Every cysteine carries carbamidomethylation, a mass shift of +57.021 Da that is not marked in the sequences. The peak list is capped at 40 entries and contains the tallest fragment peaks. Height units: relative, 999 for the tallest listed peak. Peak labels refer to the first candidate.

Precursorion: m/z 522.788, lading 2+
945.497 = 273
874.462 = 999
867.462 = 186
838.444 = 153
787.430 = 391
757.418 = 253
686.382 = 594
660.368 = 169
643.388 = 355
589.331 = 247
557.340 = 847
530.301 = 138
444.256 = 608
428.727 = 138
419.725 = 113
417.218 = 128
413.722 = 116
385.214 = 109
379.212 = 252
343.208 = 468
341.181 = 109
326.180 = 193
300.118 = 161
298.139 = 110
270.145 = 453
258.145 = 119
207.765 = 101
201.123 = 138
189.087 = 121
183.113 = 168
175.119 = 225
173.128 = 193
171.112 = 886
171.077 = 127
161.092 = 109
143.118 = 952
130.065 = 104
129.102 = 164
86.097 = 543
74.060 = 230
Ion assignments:
y1 175.119
y3 343.208
y4 444.256
y5 557.340
y6 686.382
y7 787.430
y8 874.462
y9 945.497
b2 171.112
b3 258.145
y3-NH3 326.180
y7-H2O²⁺ 385.214
y8-H2O²⁺ 428.727
b4-H2O 341.181
a2 143.118
internal ST-CO 161.092
internal ST-H2O 171.077
internal ST 189.087
internal TPA 270.145
immonium T 74.060
immonium L/I 86.097
Candidate: VASTELTPAR (very strong)
Mods: none
Formula: C44H77N13O16
Theoretical neutral mass: 1043.5611 Da
Bonds covered: 8 of 9
Protein: Glycerate kinase (RAM_09385, A0A9R0NTH9)
Position in protein: 169-178
Species: Amycolatopsis mediterranei
Order taken from the database: P8-A9

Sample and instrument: Source species: Amycolatopsis mediterranei S699. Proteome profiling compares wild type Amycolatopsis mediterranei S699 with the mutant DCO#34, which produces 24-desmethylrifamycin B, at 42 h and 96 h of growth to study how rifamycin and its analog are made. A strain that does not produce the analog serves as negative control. The sample: material: cells. Digestion enzyme: trypsin. These spectra were measured on Q Exactive.